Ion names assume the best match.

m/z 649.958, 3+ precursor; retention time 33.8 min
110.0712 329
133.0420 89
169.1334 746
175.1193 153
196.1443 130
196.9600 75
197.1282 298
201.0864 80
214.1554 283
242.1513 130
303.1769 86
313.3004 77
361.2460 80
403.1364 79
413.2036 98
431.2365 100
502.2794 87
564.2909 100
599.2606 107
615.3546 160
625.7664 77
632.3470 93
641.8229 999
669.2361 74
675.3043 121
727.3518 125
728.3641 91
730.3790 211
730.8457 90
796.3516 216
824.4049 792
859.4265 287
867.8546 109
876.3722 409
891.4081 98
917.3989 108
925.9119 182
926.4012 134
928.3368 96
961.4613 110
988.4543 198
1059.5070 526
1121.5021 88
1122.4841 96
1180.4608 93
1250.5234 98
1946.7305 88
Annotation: 175.12 is y1 +R | 303.18 is y2 +Q | 564.29 is y4 +FN | 727.35 is y5 +Y | 824.40 is y6 +P | 961.46 is y7 +H | 1121.50 is y8 +C(+57.02) | 1250.52 is y9 +E | 625.77 is y9++ | 675.30 is y10++ +V | 796.35 is y12++ +NQ | 876.37 is y13++ +C(+57.02) | 925.91 is y14++ +V | 197.13 is b2 +PV | 599.26 is b5 +C(+57.02)NQ | 867.85 is y13-NH3++ | 917.40 is y14-NH3++ | 169.13 is a2 | 403.14 is int C(+57.02)NQ | 110.07 is Imm-H | 133.04 is Imm-C(cam)
Candidates:
1. PVC(+57.02)NQVEC(+57.02)HPYFNQR | 0.99
Formula: C83H122N26O25S2
Monoisotopic mass: 1946.8516 Da
Explained intensity: 50%
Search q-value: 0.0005
Order taken from the database: N4-Q5, F12-N13

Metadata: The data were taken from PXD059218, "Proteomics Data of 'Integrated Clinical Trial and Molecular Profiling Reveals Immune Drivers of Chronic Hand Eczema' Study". The sample was taken from Homo sapiens. This study profiled chronic hand eczema patients and ran a placebo-controlled trial of dupilumab over 16 weeks. Shotgun proteomics was done on lesional skin biopsies at baseline and week 16, and on serum from patients and healthy donors. Recorded for this sample: material: skin. Proteins were cut into peptides with trypsin. Instrument used: Orbitrap Exploris 480. Fragmentation used: HCD.